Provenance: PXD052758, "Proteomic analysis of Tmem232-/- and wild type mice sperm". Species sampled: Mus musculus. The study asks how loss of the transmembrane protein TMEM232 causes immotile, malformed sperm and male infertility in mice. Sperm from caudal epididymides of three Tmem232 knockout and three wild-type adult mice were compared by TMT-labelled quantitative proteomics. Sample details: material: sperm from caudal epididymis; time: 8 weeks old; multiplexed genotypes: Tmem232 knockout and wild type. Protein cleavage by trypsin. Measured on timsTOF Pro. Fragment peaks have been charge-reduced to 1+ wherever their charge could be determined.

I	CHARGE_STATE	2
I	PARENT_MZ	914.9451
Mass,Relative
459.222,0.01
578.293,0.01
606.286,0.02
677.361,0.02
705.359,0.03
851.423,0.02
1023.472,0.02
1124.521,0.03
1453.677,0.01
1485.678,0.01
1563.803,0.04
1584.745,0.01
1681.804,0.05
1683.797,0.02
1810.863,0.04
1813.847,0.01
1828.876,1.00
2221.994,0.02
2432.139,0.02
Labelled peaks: prec = 1828.876, y15 = 1681.804, y10 = 1124.521, b6 = 705.359, y9 = 1023.472, y7 = 851.423, a6 = 677.361, b5 = 606.286, y14 = 1584.745, b4 = 459.222, y13 = 1485.678, a5 = 578.293
Interpretation: FPVDFVTGDKFDENAK - 90%
Mods: none | Elemental formula: C84H121N19O27 | Calculated mass: 1827.8679 Da | Explained intensity: 89% | Bond coverage: 8 of 15 | Protein: Phosphoglycerate kinase 2 (Pgk2, P09041) | Position in protein: 282-297 | Measured neutral mass: 1827.876 Da | Order not fixed by the main ion series: G8-D9, K10-K16